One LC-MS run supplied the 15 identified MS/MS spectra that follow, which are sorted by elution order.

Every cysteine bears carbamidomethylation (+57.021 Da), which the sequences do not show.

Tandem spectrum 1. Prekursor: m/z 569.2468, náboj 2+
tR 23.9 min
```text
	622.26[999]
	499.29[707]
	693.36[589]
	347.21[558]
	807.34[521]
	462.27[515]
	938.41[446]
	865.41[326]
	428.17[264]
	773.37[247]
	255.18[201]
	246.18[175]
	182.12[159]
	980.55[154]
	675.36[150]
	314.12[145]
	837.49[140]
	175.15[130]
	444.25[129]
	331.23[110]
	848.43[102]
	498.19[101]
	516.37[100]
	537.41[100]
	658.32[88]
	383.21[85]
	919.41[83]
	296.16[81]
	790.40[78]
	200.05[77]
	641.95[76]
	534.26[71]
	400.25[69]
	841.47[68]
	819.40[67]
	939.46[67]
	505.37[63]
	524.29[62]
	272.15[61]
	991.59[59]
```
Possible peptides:
- QAMNACDTAR: 0.99
Precursor mass error: +7.7 ppm
Bonds covered: 9 of 9
Assignments: 175.15 y(1)+ | 246.18 y(2)+ | 347.21 y(3)+ | 462.27 y(4)+ | 622.26 y(5)+ | 693.36 y(6)+ | 807.34 y(7)+ | 938.41 y(8)+ | 505.37 y(9)++ | 200.05 b(2)+ | 331.23 b(3)+ | 516.37 b(5)+ | 444.25 y(4)-H2O+ | 675.36 y(6)-H2O+ | 790.40 y(7)-NH3+ | 182.12 b(2)-H2O+ | 314.12 b(3)-NH3+ | 428.17 b(4)-NH3+ | 498.19 b(5)-H2O+ | 658.32 b(6)-H2O+ | 773.37 b(7)-H2O+ | 939.46 y(8)+ isotope

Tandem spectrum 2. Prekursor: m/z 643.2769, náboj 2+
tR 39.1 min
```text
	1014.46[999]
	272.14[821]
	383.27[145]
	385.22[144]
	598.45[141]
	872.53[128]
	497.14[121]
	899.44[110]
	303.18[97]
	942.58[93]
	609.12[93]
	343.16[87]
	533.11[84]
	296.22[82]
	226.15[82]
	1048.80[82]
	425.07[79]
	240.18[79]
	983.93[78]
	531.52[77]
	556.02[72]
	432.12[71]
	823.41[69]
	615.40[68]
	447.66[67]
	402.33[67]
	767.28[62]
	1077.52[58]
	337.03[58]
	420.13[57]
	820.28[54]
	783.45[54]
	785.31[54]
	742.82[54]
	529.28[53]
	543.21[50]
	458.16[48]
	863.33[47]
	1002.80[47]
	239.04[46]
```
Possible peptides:
- MGICGEHGGDPR: 0.95
Precursor mass error: +4.1 ppm
Bonds covered: 3 of 11
Assignments: 272.14 y(2)+ | 785.31 b(7)+ | 899.44 b(9)+ | 1014.46 b(10)+

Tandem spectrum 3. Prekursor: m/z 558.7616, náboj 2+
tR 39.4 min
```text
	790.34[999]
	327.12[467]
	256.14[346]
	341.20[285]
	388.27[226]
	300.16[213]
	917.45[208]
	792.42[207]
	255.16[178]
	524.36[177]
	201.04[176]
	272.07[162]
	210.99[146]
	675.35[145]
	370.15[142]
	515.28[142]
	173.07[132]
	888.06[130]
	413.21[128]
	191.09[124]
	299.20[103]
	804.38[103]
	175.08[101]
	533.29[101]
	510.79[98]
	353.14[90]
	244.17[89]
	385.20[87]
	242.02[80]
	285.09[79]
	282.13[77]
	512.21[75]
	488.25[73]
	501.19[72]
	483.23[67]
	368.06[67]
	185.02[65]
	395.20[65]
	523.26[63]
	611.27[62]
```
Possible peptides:
- AALAPGDACDR: 0.90
Precursor mass error: +5.1 ppm
Bonds covered: 4 of 10
Assignments: 175.08 y(1)+ | 790.34 y(7)+ | 523.26 y(10)++ | 256.14 b(3)+ | 327.12 b(4)+ | 272.07 y(2)-H2O+ | 299.20 a(4)+

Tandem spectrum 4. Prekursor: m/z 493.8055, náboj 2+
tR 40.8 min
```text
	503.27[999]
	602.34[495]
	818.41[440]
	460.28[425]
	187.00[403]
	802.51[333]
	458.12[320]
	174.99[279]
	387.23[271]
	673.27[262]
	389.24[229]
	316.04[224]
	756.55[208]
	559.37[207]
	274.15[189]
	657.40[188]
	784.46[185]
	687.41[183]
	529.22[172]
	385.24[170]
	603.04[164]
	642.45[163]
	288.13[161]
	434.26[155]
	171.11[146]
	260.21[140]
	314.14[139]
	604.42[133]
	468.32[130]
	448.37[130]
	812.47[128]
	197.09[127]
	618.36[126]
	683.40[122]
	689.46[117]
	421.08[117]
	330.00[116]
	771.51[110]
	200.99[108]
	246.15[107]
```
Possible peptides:
- LLSAVASGLR: 0.98
Precursor mass error: +4.5 ppm
Bonds covered: 6 of 9
Assignments: 174.99 y(1)+ | 288.13 y(2)+ | 503.27 y(5)+ | 602.34 y(6)+ | 673.27 y(7)+ | 314.14 b(3)+ | 385.24 b(4)+ | 642.45 b(7)+ | 812.47 b(9)+

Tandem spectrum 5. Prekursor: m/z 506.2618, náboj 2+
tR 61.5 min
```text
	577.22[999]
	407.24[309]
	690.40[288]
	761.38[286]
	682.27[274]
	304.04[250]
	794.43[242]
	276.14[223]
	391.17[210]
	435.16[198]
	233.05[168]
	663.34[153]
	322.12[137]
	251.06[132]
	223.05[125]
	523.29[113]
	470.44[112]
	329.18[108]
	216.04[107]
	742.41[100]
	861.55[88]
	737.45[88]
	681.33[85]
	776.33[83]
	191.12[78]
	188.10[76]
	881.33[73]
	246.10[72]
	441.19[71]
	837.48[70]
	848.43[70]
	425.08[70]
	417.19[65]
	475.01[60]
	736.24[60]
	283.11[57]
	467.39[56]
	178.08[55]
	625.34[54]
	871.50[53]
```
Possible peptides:
- YSAISVDTR: 0.99
Precursor mass error: +5.7 ppm
Bonds covered: 7 of 8
Assignments: 276.14 y(2)+ | 391.17 y(3)+ | 577.22 y(5)+ | 690.40 y(6)+ | 761.38 y(7)+ | 848.43 y(8)+ | 251.06 b(2)+ | 322.12 b(3)+ | 435.16 b(4)+ | 736.24 b(7)+ | 837.48 b(8)+ | 233.05 b(2)-H2O+ | 304.04 b(3)-H2O+ | 417.19 b(4)-H2O+ | 223.05 a(2)+ | 407.24 a(4)+

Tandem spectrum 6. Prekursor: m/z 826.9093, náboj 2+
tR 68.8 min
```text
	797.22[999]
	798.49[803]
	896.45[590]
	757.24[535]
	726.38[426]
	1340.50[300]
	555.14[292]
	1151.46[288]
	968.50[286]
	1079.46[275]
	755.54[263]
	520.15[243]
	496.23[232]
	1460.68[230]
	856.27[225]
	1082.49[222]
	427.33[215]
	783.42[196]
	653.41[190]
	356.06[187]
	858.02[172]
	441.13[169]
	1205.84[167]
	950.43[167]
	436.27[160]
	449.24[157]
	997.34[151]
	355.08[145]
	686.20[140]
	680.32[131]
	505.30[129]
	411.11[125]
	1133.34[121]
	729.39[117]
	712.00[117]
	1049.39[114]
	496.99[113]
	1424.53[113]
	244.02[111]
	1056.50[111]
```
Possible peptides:
- EDQEALAVASHANAAR: 0.90
Precursor mass error: +7.6 ppm
Bonds covered: 4 of 15
Assignments: 726.38 y(7)+ | 797.22 y(8)+ | 896.45 y(9)+ | 686.20 b(6)+ | 757.24 b(7)+ | 856.27 b(8)+ | 950.43 y(10)-NH3+ | 355.08 b(3)-H2O+ | 356.06 b(3)-NH3+ | 555.14 b(5)-H2O+ | 997.34 b(10)-NH3+ | 1133.34 b(11)-H2O+ | 1460.68 b(15)-H2O+ | 729.39 a(7)+ | 1151.46 b(11)+ or y(12)+

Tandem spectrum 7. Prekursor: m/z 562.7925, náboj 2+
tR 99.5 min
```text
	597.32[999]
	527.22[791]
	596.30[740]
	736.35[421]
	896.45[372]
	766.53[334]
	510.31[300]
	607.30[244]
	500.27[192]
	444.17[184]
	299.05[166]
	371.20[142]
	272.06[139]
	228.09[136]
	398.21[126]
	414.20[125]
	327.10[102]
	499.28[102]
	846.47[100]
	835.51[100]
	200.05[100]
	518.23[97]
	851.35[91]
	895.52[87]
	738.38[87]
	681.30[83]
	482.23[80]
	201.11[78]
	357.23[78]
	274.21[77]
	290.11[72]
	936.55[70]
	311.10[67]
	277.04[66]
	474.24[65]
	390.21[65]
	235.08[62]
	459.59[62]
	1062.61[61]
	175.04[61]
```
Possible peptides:
- GMTVEYGIVR: 0.99
Precursor mass error: +0.8 ppm
Bonds covered: 8 of 9
Assignments: 175.04 y(1)+ | 274.21 y(2)+ | 444.17 y(4)+ | 607.30 y(5)+ | 736.35 y(6)+ | 835.51 y(7)+ | 936.55 y(8)+ | 290.11 b(3)+ | 518.23 b(5)+ | 681.30 b(6)+ | 738.38 b(7)+ | 851.35 b(8)+ | 272.06 b(3)-H2O+ | 371.20 b(4)-H2O+ | 500.27 b(5)-H2O+

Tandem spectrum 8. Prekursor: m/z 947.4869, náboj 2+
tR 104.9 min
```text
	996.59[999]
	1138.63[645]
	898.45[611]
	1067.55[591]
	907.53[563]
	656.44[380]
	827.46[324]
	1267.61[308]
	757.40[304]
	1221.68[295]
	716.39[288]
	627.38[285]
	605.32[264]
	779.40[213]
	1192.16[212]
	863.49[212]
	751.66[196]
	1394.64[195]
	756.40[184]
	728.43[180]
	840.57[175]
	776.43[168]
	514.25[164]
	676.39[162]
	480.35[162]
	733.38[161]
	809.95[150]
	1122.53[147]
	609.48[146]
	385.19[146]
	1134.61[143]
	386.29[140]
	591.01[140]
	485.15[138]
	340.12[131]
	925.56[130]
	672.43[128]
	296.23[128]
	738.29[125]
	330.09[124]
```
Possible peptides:
- (ac)-SLPSAEEAAAPAVTTTAHK: 0.90
Precursor mass error: +6.0 ppm
Bonds covered: 7 of 18
Source protein: Adenylosuccinate lyase (ASL, A7LBL3)
Protein positions: 2-20
Assignments: 757.40 y(7)+ | 925.56 y(9)+ | 996.59 y(10)+ | 1067.55 y(11)+ | 1138.63 y(12)+ | 1267.61 y(13)+ | 340.12 b(3)+ | 627.38 b(6)+ | 756.40 b(7)+ | 827.46 b(8)+ | 898.45 b(9)+ | 480.35 b(5)-H2O+ | 609.48 b(6)-H2O+ | 738.29 b(7)-H2O+ | 728.43 a(7)+

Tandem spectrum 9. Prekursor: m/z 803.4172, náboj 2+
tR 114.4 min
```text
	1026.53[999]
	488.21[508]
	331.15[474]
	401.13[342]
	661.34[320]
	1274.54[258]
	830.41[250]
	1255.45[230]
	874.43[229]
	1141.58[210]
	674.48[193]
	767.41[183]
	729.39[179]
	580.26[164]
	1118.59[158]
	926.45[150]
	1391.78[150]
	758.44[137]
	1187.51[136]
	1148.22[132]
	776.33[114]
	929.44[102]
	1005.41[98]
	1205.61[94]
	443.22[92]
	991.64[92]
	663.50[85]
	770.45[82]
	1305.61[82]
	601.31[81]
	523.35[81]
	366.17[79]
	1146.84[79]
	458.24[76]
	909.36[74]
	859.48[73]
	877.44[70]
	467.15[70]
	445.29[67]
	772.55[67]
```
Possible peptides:
- ITSYDPVTQLSPER: 0.99
Precursor mass error: +9.5 ppm
Bonds covered: 9 of 13
Assignments: 401.13 y(3)+ | 488.21 y(4)+ | 601.31 y(5)+ | 729.39 y(6)+ | 830.41 y(7)+ | 929.44 y(8)+ | 1026.53 y(9)+ | 1141.58 y(10)+ | 1391.78 y(12)+ | 580.26 b(5)+ | 776.33 b(7)+ | 877.44 b(8)+ | 1005.41 b(9)+ | 1118.59 b(10)+ | 1205.61 b(11)+ | 758.44 b(7)-H2O+ | 859.48 b(8)-H2O+ | 1187.51 b(11)-H2O+

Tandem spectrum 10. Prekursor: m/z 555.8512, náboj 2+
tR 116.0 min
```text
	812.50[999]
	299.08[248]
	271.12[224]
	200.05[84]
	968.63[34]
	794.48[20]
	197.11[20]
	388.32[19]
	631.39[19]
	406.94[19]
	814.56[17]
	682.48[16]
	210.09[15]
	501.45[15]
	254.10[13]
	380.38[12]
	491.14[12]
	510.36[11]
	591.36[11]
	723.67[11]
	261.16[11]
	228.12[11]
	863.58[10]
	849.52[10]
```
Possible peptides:
- AAGVPTIILAGK: 0.90
Precursor mass error: +6.3 ppm
Bonds covered: 3 of 11
Assignments: 812.50 y(8)+ | 968.63 y(10)+ | 200.05 b(3)+ | 299.08 b(4)+ | 271.12 a(4)+

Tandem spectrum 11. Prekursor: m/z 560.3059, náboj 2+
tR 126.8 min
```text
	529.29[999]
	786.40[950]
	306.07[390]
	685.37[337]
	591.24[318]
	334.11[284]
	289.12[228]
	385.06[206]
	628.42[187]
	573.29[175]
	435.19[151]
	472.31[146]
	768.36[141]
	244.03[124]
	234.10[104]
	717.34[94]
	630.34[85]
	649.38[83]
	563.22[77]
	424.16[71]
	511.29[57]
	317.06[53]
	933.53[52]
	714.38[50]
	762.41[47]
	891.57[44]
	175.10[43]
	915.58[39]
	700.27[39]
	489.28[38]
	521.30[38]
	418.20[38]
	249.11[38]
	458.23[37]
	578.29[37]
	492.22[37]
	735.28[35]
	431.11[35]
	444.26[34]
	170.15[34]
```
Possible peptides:
- WFTGVGSPIR: 0.99
Precursor mass error: +8.9 ppm
Bonds covered: 8 of 9
Assignments: 175.10 y(1)+ | 472.31 y(4)+ | 529.29 y(5)+ | 628.42 y(6)+ | 685.37 y(7)+ | 786.40 y(8)+ | 933.53 y(9)+ | 334.11 b(2)+ | 435.19 b(3)+ | 492.22 b(4)+ | 591.24 b(5)+ | 735.28 b(7)+ | 511.29 y(5)-H2O+ | 768.36 y(8)-H2O+ | 915.58 y(9)-H2O+ | 458.23 y(9)-H2O++ | 418.20 b(3)-NH3+ | 573.29 b(5)-H2O+ | 630.34 b(6)-H2O+ | 717.34 b(7)-H2O+ | 306.07 a(2)+ | 563.22 a(5)+

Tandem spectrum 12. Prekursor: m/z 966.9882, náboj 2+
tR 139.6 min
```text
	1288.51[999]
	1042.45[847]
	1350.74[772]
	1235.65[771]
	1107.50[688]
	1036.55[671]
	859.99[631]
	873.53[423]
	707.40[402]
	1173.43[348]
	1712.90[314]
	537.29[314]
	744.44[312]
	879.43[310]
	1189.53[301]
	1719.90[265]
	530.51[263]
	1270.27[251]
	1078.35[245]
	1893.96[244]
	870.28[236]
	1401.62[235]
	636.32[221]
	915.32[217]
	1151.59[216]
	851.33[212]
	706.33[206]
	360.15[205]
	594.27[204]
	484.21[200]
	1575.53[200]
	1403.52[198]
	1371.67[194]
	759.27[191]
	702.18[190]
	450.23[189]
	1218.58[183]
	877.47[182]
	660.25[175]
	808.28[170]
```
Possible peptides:
- TLPDGVDQAYEVDGLGVGK: 0.99
Precursor mass error: +7.3 ppm
Bonds covered: 11 of 18
Assignments: 360.15 y(4)+ | 530.51 y(6)+ | 744.44 y(8)+ | 873.53 y(9)+ | 1036.55 y(10)+ | 1107.50 y(11)+ | 1235.65 y(12)+ | 1350.74 y(13)+ | 859.99 y(17)++ | 484.21 b(5)+ | 1189.53 b(11)+ | 1288.51 b(12)+ | 1403.52 b(13)+ | 1218.58 y(12)-NH3+ | 808.28 b(8)-H2O+ | 879.43 b(9)-H2O+ | 1042.45 b(10)-H2O+

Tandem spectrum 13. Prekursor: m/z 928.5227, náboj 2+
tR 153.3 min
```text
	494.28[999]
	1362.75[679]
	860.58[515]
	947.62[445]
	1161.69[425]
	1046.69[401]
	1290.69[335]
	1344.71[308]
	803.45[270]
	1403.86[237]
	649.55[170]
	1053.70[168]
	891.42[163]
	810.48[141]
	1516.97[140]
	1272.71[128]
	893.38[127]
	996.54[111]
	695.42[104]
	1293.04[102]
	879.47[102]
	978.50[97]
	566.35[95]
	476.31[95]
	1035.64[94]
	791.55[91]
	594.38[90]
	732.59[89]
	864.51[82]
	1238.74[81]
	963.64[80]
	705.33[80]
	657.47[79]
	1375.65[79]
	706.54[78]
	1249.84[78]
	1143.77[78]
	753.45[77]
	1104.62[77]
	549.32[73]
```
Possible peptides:
- GGPQLLEDVSGPLVPLHK: 0.99
Precursor mass error: +5.7 ppm
Bonds covered: 10 of 17
Source protein: Gim5A protein, putative (CGC20_14885, A0A3Q8IVG4)
Protein positions: 178-195
Assignments: 494.28 y(4)+ | 706.54 y(6)+ | 803.45 y(7)+ | 860.58 y(8)+ | 947.62 y(9)+ | 1046.69 y(10)+ | 1161.69 y(11)+ | 1290.69 y(12)+ | 1403.86 y(13)+ | 1516.97 y(14)+ | 566.35 b(6)+ | 695.42 b(7)+ | 810.48 b(8)+ | 996.54 b(10)+ | 1053.70 b(11)+ | 1362.75 b(14)+ | 476.31 y(4)-H2O+ | 1143.77 y(11)-H2O+ | 1272.71 y(12)-H2O+ | 549.32 b(6)-NH3+ | 891.42 b(9)-H2O+ | 978.50 b(10)-H2O+ | 1035.64 b(11)-H2O+ | 1344.71 b(14)-H2O+

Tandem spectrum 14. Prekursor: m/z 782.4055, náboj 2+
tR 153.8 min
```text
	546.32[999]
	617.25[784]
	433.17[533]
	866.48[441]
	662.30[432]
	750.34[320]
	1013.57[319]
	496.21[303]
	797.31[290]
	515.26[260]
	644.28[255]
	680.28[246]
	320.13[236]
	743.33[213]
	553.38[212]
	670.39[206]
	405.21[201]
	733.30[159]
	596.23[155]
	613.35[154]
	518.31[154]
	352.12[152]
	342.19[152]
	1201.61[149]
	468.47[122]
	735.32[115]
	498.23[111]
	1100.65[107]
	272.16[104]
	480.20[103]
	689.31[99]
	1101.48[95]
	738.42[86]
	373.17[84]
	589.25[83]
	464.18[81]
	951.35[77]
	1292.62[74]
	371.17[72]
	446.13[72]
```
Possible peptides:
- SFGATSFVPGPPFPR: 0.99
Precursor mass error: +5.3 ppm
Bonds covered: 8 of 14
Source protein: Phosphatase_2C_putative/GeneDB:LmjF.30.0380 (CGC20_7500, A0A504X357)
Protein positions: 282-296
Assignments: 272.16 y(2)+ | 613.35 y(5)+ | 670.39 y(6)+ | 866.48 y(8)+ | 1013.57 y(9)+ | 1100.65 y(10)+ | 1201.61 y(11)+ | 464.18 b(5)+ | 797.31 b(8)+ | 951.35 b(10)+ | 1292.62 b(13)+ | 498.23 y(4)-H2O+ | 596.23 y(5)-NH3+ | 446.13 b(5)-H2O+ | 680.28 b(7)-H2O+

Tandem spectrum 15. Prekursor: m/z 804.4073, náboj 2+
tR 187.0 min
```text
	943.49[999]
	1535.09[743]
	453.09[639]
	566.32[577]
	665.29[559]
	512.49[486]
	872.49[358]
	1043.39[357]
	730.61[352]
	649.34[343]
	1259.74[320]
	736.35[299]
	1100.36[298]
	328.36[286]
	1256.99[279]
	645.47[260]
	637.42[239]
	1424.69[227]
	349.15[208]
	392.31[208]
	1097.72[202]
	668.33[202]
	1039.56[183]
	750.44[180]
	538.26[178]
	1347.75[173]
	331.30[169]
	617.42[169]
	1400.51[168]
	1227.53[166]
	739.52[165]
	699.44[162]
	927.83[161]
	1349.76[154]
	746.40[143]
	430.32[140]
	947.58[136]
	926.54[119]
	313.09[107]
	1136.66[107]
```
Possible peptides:
- (pyro)-QLLDIVACSLYSDK: 0.90
Precursor mass error: +5.5 ppm
Bonds covered: 6 of 13
Assignments: 349.15 y(3)+ | 512.49 y(4)+ | 872.49 y(7)+ | 943.49 y(8)+ | 453.09 b(4)+ | 566.32 b(5)+ | 665.29 b(6)+ | 736.35 b(7)+ | 1259.74 b(11)+ | 331.30 y(3)-H2O+ | 926.54 y(8)-NH3+ | 538.26 a(5)+ | 637.42 a(6)+

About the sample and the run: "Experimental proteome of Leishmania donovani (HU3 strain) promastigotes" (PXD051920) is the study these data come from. The sample was taken from Leishmania donovani. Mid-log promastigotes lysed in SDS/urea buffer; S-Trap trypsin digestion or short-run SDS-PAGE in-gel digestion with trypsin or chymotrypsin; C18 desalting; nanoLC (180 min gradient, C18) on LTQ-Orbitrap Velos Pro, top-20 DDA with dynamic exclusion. The sample: strain: HU3; material: promastigote cells; time: mid-logarithmic growth phase; medium: RPMI with 10% fetal bovine serum and hemin. enzyme=trypsin. Instrument for these spectra: LTQ Orbitrap Velos. Expect fragment mass errors of up to 0.5 m/z.